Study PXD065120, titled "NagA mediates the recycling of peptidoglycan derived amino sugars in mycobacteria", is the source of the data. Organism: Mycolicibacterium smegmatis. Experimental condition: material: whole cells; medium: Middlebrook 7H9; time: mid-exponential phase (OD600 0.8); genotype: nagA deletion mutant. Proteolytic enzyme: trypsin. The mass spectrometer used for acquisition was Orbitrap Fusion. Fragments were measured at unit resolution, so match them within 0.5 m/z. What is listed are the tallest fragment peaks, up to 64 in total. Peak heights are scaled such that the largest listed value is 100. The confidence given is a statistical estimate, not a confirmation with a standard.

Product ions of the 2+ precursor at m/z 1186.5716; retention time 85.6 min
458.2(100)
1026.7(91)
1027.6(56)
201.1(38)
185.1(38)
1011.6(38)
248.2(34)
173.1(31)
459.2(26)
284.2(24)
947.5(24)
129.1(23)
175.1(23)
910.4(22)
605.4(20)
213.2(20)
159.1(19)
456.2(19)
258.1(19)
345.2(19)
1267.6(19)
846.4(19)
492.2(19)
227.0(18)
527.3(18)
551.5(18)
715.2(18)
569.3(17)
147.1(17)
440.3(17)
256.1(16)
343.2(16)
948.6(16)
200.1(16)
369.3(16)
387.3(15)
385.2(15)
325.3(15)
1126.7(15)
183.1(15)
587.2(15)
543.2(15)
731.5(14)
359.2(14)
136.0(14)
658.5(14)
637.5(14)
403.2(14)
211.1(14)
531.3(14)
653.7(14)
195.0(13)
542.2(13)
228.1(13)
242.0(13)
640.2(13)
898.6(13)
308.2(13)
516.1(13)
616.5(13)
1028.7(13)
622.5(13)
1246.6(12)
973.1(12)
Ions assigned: y(1)-H2O 129.1; y(1) 147.1; a(2) 173.1; b(2)-H2O 183.1; b(2) 201.1; y(2) 248.2; a(4) or y(3)-H2O 343.2; y(4)-H2O 440.3; y(4) 458.2; y(4) M+1 459.2; b(6)-H2O 569.3; b(6) 587.2; y(5) 605.4; b(7)-H2O 640.2; b(7) 658.5; y(8) 910.4; y(9) 1011.6
Candidate peptides: {"SLIGTDAFQEADITGM[Oxidation]TM[Oxidation]PITK": "90%"}
Mods: oxidation on M16 and oxidation on M18
Molecular formula: C101H166N24O37S2
Monoisotopic mass: 2371.1287 Da
Precursor error: -0.0 ppm
Matched intensity: 34%
Bonds covered: 9 of 21
Source protein: Acetolactate synthase (ilvB, I7FZV4)
Protein positions: 139-160
Order not fixed by the main ion series: S1-L2, I3-D6, F8-I13, G15-T17, P19-I20